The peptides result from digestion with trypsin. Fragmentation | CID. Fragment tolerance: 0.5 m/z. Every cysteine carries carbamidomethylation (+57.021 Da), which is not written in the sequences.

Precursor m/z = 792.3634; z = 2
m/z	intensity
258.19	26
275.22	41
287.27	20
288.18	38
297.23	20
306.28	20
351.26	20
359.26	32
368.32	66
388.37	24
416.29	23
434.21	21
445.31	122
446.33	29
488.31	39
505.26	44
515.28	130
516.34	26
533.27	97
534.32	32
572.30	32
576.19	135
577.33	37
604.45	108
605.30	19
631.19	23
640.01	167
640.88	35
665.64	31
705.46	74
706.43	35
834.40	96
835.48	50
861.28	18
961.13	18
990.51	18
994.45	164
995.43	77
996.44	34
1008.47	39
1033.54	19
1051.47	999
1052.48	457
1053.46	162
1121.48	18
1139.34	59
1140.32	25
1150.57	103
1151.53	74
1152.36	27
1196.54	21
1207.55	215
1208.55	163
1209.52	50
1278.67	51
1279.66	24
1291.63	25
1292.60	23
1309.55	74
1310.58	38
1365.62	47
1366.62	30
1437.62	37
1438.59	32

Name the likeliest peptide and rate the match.
AFSAGVGCEEMGIQK
Probability: 99%

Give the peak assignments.
y2 = 275.22 | y3 = 388.37 | y4 = 445.31 | y5 = 576.19 | y6 = 705.46 | y7 = 834.40 | y8 = 994.45 | y9 = 1051.47 | y10 = 1150.57 | y11 = 1207.55 | y11++ = 604.45 | y12 = 1278.67 | y12++ = 640.01 | y13 = 1365.62 | b5 = 434.21 | b6 = 533.27 | b10 = 1008.47 | b11 = 1139.34 | b12 = 1196.54 | b13 = 1309.55 | b14 = 1437.62 | y2-NH3 = 258.19 | y9-H2O = 1033.54 | b3-H2O = 288.18 | b4-H2O = 359.26 | b5-H2O = 416.29 | b6-H2O = 515.28 | b7-H2O = 572.30 | b9-H2O = 861.28 | b11-H2O = 1121.48 | b13-H2O = 1291.63 | a6 = 505.26 | y4 isotope = 446.33 | b6-H2O isotope = 516.34 | b6 isotope = 534.32 | y5 isotope = 577.33 | y6 isotope = 706.43 | y7 isotope = 835.48 | y8 isotope = 995.43 | y9 isotope = 1052.48 | b11 isotope = 1140.32 | y10 isotope = 1151.53 | y11 isotope = 1208.55 | y12 isotope = 1279.66 | b13-H2O isotope = 1292.60 | b13 isotope = 1310.58 | y13 isotope = 1366.62 | b14 isotope = 1438.59